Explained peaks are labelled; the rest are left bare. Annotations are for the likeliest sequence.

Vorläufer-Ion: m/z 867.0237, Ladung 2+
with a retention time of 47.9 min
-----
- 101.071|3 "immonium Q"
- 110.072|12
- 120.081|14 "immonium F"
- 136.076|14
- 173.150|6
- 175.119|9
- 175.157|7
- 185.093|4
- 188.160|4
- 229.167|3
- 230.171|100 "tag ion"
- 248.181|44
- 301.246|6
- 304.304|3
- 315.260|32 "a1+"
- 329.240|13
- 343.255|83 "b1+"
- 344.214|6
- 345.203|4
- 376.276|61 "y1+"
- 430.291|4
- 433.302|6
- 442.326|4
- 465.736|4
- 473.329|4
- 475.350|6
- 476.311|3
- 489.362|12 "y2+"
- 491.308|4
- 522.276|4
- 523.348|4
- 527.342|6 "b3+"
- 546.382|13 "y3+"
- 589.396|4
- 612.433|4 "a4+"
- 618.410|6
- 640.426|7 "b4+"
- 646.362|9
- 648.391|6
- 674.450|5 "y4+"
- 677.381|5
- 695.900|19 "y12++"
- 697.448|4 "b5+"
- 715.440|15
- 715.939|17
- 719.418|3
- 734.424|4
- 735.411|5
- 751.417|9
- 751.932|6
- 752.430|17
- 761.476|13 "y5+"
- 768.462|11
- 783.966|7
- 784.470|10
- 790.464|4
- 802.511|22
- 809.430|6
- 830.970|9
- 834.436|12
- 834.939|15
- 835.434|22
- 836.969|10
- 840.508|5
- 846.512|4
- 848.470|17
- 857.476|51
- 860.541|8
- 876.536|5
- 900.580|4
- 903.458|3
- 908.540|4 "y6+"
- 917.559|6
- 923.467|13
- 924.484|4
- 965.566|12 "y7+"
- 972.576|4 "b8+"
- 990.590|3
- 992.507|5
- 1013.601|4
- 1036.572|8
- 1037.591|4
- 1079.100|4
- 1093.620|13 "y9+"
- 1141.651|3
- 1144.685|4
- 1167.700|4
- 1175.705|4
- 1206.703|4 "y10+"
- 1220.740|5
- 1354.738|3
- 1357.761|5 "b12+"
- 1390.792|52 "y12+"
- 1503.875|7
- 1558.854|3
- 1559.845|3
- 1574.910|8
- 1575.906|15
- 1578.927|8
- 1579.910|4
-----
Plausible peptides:
#1 [+229.1629]-LPSLGAGFSQGLK[+229.1629] [99%]
Modified residues: a TMT 6/10/11-plex tag on the N-terminus and a TMT 6/10/11-plex tag on K13 | Chemical formula: C74[13C]8H135N17[15N]2O21 | Calculated monoisotopic mass: 1732.0289 Da | Matched intensity: 43% | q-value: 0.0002 | Organism: Rattus norvegicus | Observed mass: 1732.033 Da | Order not fixed by the main ion series: P2-S3

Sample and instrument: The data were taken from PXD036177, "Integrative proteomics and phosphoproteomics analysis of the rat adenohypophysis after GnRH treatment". The sample was taken from Rattus norvegicus. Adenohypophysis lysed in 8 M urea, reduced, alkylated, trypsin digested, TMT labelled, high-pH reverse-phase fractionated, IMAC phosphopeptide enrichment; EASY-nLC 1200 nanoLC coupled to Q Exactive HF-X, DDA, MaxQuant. Sample conditions: material: adenohypophysis; multiplexed conditions: negative control and GnRH (gonadorelin) treated. The proteins had been digested by trypsin. Method used for fragmentation: HCD.